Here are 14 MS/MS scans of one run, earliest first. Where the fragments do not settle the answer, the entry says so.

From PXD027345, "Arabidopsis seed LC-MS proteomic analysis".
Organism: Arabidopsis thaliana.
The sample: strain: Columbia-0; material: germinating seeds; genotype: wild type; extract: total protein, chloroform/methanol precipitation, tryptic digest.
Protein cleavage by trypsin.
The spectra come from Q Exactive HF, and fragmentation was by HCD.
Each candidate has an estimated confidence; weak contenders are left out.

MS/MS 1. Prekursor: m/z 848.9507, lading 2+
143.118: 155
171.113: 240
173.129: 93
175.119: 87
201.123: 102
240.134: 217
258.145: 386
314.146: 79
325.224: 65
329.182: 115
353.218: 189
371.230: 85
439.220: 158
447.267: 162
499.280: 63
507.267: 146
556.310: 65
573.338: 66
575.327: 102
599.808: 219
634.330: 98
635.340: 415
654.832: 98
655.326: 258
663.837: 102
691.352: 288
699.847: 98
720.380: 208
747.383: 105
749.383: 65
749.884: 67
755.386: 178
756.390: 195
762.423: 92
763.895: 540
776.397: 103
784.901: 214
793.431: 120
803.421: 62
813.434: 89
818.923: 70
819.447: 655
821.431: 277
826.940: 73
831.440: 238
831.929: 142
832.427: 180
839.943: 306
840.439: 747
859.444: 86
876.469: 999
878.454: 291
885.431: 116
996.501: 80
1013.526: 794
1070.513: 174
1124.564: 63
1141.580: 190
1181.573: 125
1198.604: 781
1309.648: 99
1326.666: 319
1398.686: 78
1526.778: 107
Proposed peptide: unknown

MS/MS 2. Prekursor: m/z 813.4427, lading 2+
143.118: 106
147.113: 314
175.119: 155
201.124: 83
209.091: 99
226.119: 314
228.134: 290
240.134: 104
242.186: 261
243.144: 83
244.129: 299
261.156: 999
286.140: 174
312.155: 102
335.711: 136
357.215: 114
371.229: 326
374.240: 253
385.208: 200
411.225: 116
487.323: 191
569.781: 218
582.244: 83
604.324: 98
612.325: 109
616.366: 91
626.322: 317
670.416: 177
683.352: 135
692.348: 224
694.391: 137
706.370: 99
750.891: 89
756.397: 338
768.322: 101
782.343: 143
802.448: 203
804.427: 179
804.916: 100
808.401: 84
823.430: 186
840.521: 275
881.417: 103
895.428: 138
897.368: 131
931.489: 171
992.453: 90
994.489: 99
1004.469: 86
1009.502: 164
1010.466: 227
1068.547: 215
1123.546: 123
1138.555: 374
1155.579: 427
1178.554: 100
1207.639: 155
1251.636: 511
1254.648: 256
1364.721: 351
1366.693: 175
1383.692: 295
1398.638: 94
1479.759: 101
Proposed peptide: IKEVSHEWELINK at M+1 (confidence 0.99)
Formula: C74H117N19O22
Intensity explained: 62%
Marked peaks: 147.113 [y1+] | 261.156 [y2+] | 374.240 [y3+] | 487.323 [y4+] | 616.366 [y5+] | 802.448 [y6+] | 931.489 [y7+] | 1068.547 [y8+] | 1155.579 [y9+] | 1254.648 [y10+] | 1383.692 [y11+] | 692.348 [y11++] | 756.397 [y12++] | 242.186 [b2+] | 371.229 [b3+] | 694.391 [b6+] | 823.430 [b7+] | 1009.502 [b8+] | 1138.555 [b9+] | 569.781 [b9++] | 1251.636 [b10+] | 626.322 [b10++] | 1364.721 [b11+] | 243.144 [y2-H2O+] | 244.129 [y2-NH3+] | 357.215 [y3-NH3+] | 804.427 [prec-NH3++] | 228.134 [internal IN]

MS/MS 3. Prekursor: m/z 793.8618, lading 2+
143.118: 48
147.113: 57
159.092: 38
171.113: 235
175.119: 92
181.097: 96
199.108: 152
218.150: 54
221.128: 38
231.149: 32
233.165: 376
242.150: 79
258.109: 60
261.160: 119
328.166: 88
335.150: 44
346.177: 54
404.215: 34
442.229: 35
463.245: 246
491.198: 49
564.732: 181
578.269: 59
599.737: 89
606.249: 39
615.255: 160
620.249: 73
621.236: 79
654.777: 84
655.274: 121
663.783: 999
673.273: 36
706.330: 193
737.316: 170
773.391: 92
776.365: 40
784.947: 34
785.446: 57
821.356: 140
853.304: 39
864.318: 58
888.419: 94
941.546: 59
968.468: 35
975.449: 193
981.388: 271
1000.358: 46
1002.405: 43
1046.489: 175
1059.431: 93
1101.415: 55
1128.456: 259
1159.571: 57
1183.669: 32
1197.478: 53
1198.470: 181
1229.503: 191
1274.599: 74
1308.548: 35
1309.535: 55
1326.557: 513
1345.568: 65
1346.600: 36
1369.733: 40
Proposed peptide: IFPTFC(cam)DQN(deam)C(cam)RK (confidence 0.98)
Formula: C68H103N19O21S2
Intensity explained: 68%
Marked peaks: 147.113 [y1+] | 463.245 [y3+] | 578.269 [y4+] | 706.330 [y5+] | 821.356 [y6+] | 981.388 [y7+] | 491.198 [y7++] | 1128.456 [y8+] | 564.732 [y8++] | 1229.503 [y9+] | 615.255 [y9++] | 1326.557 [y10+] | 663.783 [y10++] | 737.316 [y11++] | 261.160 [b2+] | 606.249 [y9-H2O++] | 1308.548 [y10-H2O+] | 1309.535 [y10-NH3+] | 654.777 [y10-H2O++] | 655.274 [y10-NH3++] | 233.165 [a2+] | 171.113 [internal PT-CO] | 181.097 [internal PT-H2O] | 199.108 [internal PT] | 328.166 [internal FPT-H2O] | 346.177 [internal FPT] | 621.236 [internal PTFC(cam)D]

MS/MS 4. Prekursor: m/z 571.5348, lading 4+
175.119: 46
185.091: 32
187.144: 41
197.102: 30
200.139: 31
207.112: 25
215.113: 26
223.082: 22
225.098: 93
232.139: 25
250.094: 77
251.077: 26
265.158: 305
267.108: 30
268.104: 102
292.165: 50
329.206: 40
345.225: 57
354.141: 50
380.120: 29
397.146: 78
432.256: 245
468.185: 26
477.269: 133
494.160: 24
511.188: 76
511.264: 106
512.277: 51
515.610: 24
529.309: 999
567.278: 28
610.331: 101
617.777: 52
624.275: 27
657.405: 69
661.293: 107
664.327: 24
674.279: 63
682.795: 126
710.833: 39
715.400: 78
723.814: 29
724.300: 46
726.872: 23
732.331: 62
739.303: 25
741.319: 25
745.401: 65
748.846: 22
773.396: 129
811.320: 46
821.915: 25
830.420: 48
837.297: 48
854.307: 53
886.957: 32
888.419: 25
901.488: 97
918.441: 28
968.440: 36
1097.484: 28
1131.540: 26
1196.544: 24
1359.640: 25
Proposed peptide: (carb)-SHENIDDPARADVYKPSLGR (confidence 0.90)
Formula: C96H151N31O34
Intensity explained: 71%
Marked peaks: 175.119 [y1+] | 232.139 [y2+] | 345.225 [y3+] | 432.256 [y4+] | 529.309 [y5+] | 265.158 [y5++] | 657.405 [y6+] | 329.206 [y6++] | 715.400 [y13++] | 477.269 [y13+++] | 515.610 [y14+++] | 830.420 [y15++] | 268.104 [b2+] | 397.146 [b3+] | 511.188 [b4+] | 624.275 [b5+] | 739.303 [b6+] | 682.795 [b12++] | 732.331 [b13++] | 215.113 [y2-NH3+] | 512.277 [y5-NH3+] | 821.915 [y15-NH3++] | 250.094 [b2-H2O+] | 494.160 [b4-NH3+] | 837.297 [b7-NH3+] | 674.279 [b12-NH3++] | 723.814 [b13-NH3++] | 567.278 [prec-NH3++++] | 185.091 [internal PS] | 267.108 [internal HE] | 292.165 [internal YK] | 511.264 [internal PARAD] | 610.331 [internal PARADV]

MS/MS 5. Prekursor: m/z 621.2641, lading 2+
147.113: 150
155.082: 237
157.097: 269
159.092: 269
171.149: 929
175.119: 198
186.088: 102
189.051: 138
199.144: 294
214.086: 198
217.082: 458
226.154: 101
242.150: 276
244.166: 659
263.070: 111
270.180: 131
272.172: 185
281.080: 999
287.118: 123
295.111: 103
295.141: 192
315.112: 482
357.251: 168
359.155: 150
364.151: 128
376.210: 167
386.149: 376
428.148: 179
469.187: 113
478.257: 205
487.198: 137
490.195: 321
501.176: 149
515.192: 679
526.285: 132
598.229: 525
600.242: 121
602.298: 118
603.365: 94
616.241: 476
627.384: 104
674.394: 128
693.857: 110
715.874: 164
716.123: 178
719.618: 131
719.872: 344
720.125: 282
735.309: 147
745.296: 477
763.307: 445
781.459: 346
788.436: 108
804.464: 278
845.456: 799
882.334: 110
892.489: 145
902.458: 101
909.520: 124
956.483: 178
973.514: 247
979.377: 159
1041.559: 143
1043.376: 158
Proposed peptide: VVPGC(cam)AETFM(ox)D (confidence 0.45)
Marked peaks: 281.080 [y2+] | 428.148 [y3+] | 1043.376 [y9+] | 199.144 [b2+] | 217.082 [y2-CH4SO+] | 263.070 [y2-H2O+] | 364.151 [y3-CH4SO+] | 882.334 [y8-CH4SO+] | 979.377 [y9-CH4SO+] | 171.149 [a2+]

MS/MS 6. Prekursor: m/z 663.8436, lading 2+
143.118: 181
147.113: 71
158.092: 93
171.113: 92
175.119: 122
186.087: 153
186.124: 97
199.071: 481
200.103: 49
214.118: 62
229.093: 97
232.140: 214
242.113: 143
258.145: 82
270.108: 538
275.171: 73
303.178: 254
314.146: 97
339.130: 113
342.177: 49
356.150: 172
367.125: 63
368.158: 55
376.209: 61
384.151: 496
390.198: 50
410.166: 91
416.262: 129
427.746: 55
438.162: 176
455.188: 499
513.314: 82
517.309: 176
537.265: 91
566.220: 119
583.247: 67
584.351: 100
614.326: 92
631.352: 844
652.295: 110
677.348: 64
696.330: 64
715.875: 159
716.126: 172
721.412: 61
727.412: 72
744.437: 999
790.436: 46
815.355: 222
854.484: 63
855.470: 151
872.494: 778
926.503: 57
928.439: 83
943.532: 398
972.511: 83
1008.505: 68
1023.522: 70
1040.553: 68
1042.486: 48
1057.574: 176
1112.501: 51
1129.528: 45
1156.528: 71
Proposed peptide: TN(-nh3)ANAQINTLAGR (confidence 0.75)
Marked peaks: 175.119 [y1+] | 232.140 [y2+] | 303.178 [y3+] | 416.262 [y4+] | 517.309 [y5+] | 631.352 [y6+] | 744.437 [y7+] | 872.494 [y8+] | 943.532 [y9+] | 1057.574 [y10+] | 199.071 [b2+] | 270.108 [b3+] | 384.151 [b4+] | 455.188 [b5+] | 583.247 [b6+] | 696.330 [b7+] | 158.092 [y1-NH3+] | 614.326 [y6-NH3+] | 727.412 [y7-NH3+] | 854.484 [y8-H2O+] | 855.470 [y8-NH3+] | 427.746 [y8-H2O++] | 926.503 [y9-NH3+] | 1040.553 [y10-NH3+] | 367.125 [b4-NH3+] | 438.162 [b5-NH3+] | 566.220 [b6-NH3+] | 242.113 [a3+] | 186.087 [internal AN] | 200.103 [internal AQ] | 314.146 [internal NAQ]

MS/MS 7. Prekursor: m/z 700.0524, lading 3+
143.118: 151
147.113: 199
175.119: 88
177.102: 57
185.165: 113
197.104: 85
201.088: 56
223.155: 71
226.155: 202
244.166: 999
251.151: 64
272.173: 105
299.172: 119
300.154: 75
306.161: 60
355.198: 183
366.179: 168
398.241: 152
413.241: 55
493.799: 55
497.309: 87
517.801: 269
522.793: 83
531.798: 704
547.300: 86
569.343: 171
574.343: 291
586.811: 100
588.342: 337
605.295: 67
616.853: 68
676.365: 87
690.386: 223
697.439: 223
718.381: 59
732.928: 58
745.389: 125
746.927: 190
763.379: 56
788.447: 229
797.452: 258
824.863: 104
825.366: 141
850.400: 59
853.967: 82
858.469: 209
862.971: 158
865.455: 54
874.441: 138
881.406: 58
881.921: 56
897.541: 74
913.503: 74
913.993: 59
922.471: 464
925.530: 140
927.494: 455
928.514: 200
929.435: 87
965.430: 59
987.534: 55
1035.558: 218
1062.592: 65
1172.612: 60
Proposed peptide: GRIIEKPMHIGFLTMEPK at M+1 (confidence 0.99)
Formula: C95H157N25O24S2
Intensity explained: 64%
Marked peaks: 147.113 [y1+] | 244.166 [y2+] | 605.295 [y5+] | 718.381 [y6+] | 865.455 [y7+] | 922.471 [y8+] | 1035.558 [y9+] | 1172.612 [y10+] | 586.811 [y10++] | 569.343 [b5+] | 697.439 [b6+] | 925.530 [b8+] | 1062.592 [b9+] | 531.798 [b9++] | 588.342 [b10++] | 616.853 [b11++] | 690.386 [b12++] | 746.927 [b13++] | 797.452 [b14++] | 862.971 [b15++] | 927.494 [b16++] | 226.155 [y2-H2O+] | 355.198 [y3-H2O+] | 197.104 [b2-NH3+] | 522.793 [b9-H2O++] | 788.447 [b14-H2O++] | 853.967 [b15-H2O++] | 897.541 [a8+] | 223.155 [internal HI-CO] | 251.151 [internal HI]

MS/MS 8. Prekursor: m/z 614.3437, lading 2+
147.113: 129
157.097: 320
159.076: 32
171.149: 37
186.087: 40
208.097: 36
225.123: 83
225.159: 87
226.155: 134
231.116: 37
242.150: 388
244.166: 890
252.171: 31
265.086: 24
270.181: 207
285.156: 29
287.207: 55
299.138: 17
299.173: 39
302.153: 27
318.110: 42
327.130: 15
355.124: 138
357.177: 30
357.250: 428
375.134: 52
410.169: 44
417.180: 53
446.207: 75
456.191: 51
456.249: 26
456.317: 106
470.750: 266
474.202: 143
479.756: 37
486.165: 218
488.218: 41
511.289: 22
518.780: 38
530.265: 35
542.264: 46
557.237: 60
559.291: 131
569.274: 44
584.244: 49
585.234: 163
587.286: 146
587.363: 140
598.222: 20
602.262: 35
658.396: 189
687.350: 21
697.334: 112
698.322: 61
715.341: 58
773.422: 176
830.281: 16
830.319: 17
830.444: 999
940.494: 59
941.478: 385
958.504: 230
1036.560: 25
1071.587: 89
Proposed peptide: GVLQGN(deam)AMVLPK (confidence 0.99)
Formula: C54H94N14O16S
Intensity explained: 66%
Marked peaks: 147.113 [y1+] | 244.166 [y2+] | 357.250 [y3+] | 456.317 [y4+] | 587.363 [y5+] | 658.396 [y6+] | 773.422 [y7+] | 830.444 [y8+] | 958.504 [y9+] | 479.756 [y9++] | 1071.587 [y10+] | 157.097 [b2+] | 270.181 [b3+] | 226.155 [y2-H2O+] | 941.478 [y9-NH3+] | 252.171 [b3-H2O+] | 186.087 [internal QG] | 231.116 [internal MV] | 242.150 [internal LQ] | 299.173 [internal LQG] | 302.153 [internal AMV] | 318.110 [internal N(deam)AM] | 375.134 [internal GN(deam)AM] | 417.180 [internal N(deam)AMV]

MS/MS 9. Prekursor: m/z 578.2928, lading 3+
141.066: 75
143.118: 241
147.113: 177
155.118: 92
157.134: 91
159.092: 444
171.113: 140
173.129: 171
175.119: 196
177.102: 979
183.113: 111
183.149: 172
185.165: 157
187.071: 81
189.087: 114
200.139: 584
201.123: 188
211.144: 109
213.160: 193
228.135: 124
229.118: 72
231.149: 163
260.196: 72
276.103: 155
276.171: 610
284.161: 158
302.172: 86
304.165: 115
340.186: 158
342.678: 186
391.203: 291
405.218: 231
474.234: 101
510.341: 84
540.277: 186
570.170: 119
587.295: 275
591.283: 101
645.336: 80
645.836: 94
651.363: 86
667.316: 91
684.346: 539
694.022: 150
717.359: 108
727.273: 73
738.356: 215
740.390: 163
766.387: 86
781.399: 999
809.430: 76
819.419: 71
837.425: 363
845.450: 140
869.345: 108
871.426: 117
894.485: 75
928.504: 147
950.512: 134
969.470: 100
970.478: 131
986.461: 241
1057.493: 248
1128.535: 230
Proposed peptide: (cam)-FVTSLAADMDDHILK (confidence 0.70)
Marked peaks: 147.113 [y1+] | 260.196 [y2+] | 510.341 [y4+] | 740.390 [y6+] | 871.426 [y7+] | 986.461 [y8+] | 1057.493 [y9+] | 1128.535 [y10+] | 304.165 [b2+] | 405.218 [b3+] | 474.234 [b4-H2O+] | 177.102 [a1+] | 276.171 [a2+] | 284.161 [internal TSL-H2O] | 302.172 [internal TSL]

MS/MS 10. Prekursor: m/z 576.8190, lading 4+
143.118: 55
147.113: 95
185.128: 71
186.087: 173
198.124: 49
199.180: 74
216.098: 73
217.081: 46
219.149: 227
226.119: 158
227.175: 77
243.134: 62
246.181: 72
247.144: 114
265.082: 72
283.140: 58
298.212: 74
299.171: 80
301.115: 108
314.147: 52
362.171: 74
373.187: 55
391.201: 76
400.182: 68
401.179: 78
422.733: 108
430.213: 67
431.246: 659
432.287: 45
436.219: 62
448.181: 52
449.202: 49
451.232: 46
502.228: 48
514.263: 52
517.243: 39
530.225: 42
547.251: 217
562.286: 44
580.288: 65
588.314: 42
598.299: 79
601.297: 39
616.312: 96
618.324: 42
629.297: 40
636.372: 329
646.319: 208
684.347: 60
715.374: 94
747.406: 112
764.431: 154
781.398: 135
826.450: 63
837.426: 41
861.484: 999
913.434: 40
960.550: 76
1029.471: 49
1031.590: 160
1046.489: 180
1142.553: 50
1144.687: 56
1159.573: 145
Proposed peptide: VFDGQVSQGQLIAVPQGFSVVK at M+1 (confidence 0.99)
Formula: C105H167N27O31
Intensity explained: 79%
Marked peaks: 147.113 [y1+] | 246.181 [y2+] | 636.372 [y6+] | 764.431 [y7+] | 861.484 [y8+] | 431.246 [y8++] | 960.550 [y9+] | 1031.590 [y10+] | 247.144 [b2+] | 362.171 [b3+] | 547.251 [b5+] | 646.319 [b6+] | 1046.489 [b10+] | 1159.573 [b11+] | 747.406 [y7-NH3+] | 422.733 [y8-NH3++] | 401.179 [b4-H2O+] | 530.225 [b5-NH3+] | 629.297 [b6-NH3+] | 1029.471 [b10-NH3+] | 1142.553 [b11-NH3+] | 219.149 [a2+] | 618.324 [a6+] | 185.128 [internal IA] | 186.087 [internal GQ] | 198.124 [internal PQ-CO] | 199.180 [internal LI-CO] | 216.098 [internal SQ] | 226.119 [internal PQ] | 227.175 [internal LI] | 283.140 [internal PQG] | 298.212 [internal LIA] | 299.171 [internal GQL] | 301.115 [internal DGQ] | 314.147 [internal QGQ] | 400.182 [internal DGQV] | 448.181 [internal FDGQ] | 517.243 [internal PQGFS] | 616.312 [internal PQGFSV]

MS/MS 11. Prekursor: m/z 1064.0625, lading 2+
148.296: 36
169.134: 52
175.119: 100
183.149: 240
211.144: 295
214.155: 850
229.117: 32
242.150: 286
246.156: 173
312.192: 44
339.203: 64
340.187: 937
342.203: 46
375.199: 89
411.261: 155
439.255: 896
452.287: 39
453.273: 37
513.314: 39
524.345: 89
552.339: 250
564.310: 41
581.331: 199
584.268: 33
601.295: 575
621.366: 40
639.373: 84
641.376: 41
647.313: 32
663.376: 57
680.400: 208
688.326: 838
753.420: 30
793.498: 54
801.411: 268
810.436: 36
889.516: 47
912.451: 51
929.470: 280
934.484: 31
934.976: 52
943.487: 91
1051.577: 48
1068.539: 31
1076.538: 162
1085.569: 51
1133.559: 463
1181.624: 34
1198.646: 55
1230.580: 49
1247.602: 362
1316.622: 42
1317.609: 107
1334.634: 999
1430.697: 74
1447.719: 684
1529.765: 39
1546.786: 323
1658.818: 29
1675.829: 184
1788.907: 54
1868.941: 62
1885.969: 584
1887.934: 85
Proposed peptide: (cam)-ALPLEVISNGFQISPEEAR (confidence 0.40)
Marked peaks: 175.119 [y1+] | 246.156 [y2+] | 375.199 [y3+] | 601.295 [y5+] | 688.326 [y6+] | 801.411 [y7+] | 929.470 [y8+] | 1076.538 [y9+] | 1133.559 [y10+] | 1247.602 [y11+] | 1334.634 [y12+] | 1447.719 [y13+] | 1546.786 [y14+] | 1675.829 [y15+] | 1788.907 [y16+] | 1885.969 [y17+] | 943.487 [y17++] | 242.150 [b2+] | 339.203 [b3+] | 452.287 [b4+] | 581.331 [b5+] | 680.400 [b6+] | 1051.577 [b10+] | 1198.646 [b11+] | 584.268 [y5-NH3+] | 912.451 [y8-NH3+] | 1230.580 [y11-NH3+] | 1316.622 [y12-H2O+] | 1317.609 [y12-NH3+] | 1430.697 [y13-NH3+] | 1529.765 [y14-NH3+] | 1658.818 [y15-NH3+] | 1868.941 [y17-NH3+] | 934.484 [y17-H2O++] | 934.976 [y17-NH3++] | 1181.624 [b11-NH3+] | 214.155 [a2+] | 183.149 [internal LP-CO] | 211.144 [internal LP] | 229.117 [internal EV] | 340.187 [internal PLE] | 342.203 [internal LEV] | 439.255 [internal PLEV] | 453.273 [internal LPLE] | 552.339 [internal PLEVI] | 639.373 [internal PLEVIS]

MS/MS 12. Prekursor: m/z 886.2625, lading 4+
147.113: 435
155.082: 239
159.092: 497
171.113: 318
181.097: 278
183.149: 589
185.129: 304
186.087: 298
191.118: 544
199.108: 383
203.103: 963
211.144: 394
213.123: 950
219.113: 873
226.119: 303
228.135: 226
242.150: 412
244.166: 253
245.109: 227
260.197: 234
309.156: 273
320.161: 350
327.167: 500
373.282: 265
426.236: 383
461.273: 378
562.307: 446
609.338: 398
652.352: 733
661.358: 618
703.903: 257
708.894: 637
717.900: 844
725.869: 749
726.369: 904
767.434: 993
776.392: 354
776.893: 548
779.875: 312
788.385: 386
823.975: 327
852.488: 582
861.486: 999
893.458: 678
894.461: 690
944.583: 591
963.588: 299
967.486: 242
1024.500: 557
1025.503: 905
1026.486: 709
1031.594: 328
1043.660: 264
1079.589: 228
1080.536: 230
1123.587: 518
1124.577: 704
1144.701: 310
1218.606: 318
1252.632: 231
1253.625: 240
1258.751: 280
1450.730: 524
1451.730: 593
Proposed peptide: RTGLHLVSVC(cam)PTLVLGPILQQNTVNASSLVLLK at M+1 (confidence 0.50) / RTGLHLVSVC(cam)PTLVLGPILQ(deam)QNTVNASSLVLLK (confidence 0.20) / RTGLHLVSVC(cam)PTLVLGPILQQ(deam)NTVNASSLVLLK (confidence 0.10) / RTGLHLVSVC(cam)PTLVLGPILQQN(deam)TVNASSLVLLK (confidence 0.10)
A deamidated peptide is hard to tell from a heavier isotope of the unmodified one.
Marked peaks (first sequence): 147.113 [y1+] | 260.197 [y2+] | 373.282 [y3+] | 944.583 [y9+] | 1144.701 [y11+] | 1258.751 [y12+] | 562.307 [b10++] | 661.358 [b12++] | 717.900 [b13++] | 767.434 [b14++] | 823.975 [b15++] | 852.488 [b16++] | 652.352 [b12-H2O++] | 708.894 [b13-H2O++]

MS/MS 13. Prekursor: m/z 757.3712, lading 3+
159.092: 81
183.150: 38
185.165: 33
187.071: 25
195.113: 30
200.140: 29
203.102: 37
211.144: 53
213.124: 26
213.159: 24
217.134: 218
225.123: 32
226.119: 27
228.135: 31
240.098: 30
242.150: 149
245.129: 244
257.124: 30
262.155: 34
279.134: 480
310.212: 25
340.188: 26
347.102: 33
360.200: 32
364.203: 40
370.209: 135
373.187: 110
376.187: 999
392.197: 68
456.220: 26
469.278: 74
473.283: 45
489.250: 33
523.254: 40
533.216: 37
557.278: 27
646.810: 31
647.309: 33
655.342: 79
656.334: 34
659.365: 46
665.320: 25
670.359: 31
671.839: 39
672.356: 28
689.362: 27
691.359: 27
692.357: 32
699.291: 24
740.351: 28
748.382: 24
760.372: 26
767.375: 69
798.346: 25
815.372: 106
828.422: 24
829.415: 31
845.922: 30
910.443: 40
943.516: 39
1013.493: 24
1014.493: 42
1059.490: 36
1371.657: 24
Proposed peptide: IQQVGEC(cam)PFQTTIPFFPPY at M+1 (confidence 0.90) / IQQVGEC(cam)PFQ(deam)TTIPFFPPY (confidence 0.05)
A deamidated peptide is hard to tell from a heavier isotope of the unmodified one.
Formula: C108H153N23O29S
Intensity explained: 73%
Marked peaks (first sequence): 279.134 [y2+] | 376.187 [y3+] | 523.254 [y4+] | 767.375 [y6+] | 242.150 [b2+] | 370.209 [b3+] | 469.278 [b4+] | 655.342 [b6+] | 815.372 [b7+] | 1059.490 [b9+] | 225.123 [b2-NH3+] | 798.346 [b7-NH3+] | 183.150 [internal IP-CO] | 187.071 [internal GE] | 195.113 [internal PP] | 200.140 [internal QV-CO] | 203.102 [internal TT] | 211.144 [internal IP] | 217.134 [internal PF-CO] | 228.135 [internal QV] | 245.129 [internal PF] | 257.124 [internal QQ] | 347.102 [internal GEC(cam)] | 373.187 [internal PFQ] | 392.197 [internal PFF] | 489.250 [internal PFFP] | 533.216 [internal C(cam)PFQ]

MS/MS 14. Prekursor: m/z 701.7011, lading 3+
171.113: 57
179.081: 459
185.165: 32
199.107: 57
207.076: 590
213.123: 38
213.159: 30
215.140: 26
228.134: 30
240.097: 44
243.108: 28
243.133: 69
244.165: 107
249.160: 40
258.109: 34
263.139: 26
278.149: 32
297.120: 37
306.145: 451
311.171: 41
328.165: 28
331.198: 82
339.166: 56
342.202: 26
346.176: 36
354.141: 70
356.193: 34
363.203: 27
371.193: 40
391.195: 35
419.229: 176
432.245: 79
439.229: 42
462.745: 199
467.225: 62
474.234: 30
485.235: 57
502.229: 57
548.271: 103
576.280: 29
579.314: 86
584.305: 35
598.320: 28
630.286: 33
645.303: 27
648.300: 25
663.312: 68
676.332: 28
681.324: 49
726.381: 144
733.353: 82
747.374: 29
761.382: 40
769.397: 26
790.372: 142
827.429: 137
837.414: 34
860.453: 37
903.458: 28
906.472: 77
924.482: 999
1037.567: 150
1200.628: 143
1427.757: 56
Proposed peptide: (carb)-YVIEQGGLYLPTFFTSPK (confidence 0.90)
Formula: C101H147N21O28
Intensity explained: 83%
Marked peaks: 244.165 [y2+] | 331.198 [y3+] | 432.245 [y4+] | 579.314 [y5+] | 726.381 [y6+] | 827.429 [y7+] | 924.482 [y8+] | 462.745 [y8++] | 1037.567 [y9+] | 1200.628 [y10+] | 1427.757 [y13+] | 207.076 [b1+] | 306.145 [b2+] | 419.229 [b3+] | 548.271 [b4+] | 676.332 [b5+] | 733.353 [b6+] | 790.372 [b7+] | 903.458 [b8+] | 906.472 [y8-H2O+] | 179.081 [a1+] | 278.149 [a2+] | 171.113 [internal GL] | 185.165 [internal VI-CO] | 199.107 [internal PT] | 213.159 [internal VI] | 215.140 [internal IE-CO] | 228.134 [internal GGL] | 240.097 [internal EQ-H2O] | 243.108 [internal QGG] | 243.133 [internal IE] | 258.109 [internal EQ] | 328.165 [internal PTF-H2O] | 342.202 [internal VIE] | 346.176 [internal PTF] | 356.193 [internal QGGL] | 371.193 [internal IEQ] | 391.195 [internal GGLY] | 681.324 [internal PTFFTS]